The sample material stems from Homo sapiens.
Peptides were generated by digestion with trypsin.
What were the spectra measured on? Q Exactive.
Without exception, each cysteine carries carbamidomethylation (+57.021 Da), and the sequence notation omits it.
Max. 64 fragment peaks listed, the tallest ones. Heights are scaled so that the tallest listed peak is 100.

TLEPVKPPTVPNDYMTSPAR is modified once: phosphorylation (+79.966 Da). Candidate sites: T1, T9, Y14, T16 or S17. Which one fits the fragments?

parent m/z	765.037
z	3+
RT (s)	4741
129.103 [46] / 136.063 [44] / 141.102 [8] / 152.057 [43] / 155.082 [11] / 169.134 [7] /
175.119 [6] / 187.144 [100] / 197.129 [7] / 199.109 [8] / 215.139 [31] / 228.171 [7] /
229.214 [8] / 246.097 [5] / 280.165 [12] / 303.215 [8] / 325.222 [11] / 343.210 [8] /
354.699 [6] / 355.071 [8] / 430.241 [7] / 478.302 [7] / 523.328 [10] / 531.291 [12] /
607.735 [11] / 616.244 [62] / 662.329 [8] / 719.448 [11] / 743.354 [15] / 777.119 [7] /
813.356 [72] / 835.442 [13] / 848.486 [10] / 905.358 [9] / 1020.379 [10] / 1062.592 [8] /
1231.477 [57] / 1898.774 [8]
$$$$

A modification at Y14 accounts for y5+ at 531.291 and y6+ at 662.329, whereas one at T16 does not. For y4+ at 430.241, y5+ at 531.291 and y6+ at 662.329, Y14 gives a match and placement on S17 gives none. Evidence: y10++ at 616.244, y8+ at 1020.379 and y10+ at 1231.477. Fits Y14. Does not fit T9. The peptide is TLEPVKPPTVPNDY(+79.97)MTSPAR, with the modification on Y14.

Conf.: high
Matched peaks: 175.12 is y1+, 187.14 is a2+, 197.13 is b2-H2O+, 199.11 is int. PT, 215.14 is b2+, 228.17 is int. VK, 325.22 is int. PVK, 343.21 is y3+, 430.24 is y4+, 531.29 is y5+, 607.74 is y10-NH3++, 616.24 is y10++, 662.33 is y6+, 813.36 is y14++, 905.36 is y7+, 1020.38 is y8+, 1231.48 is y10+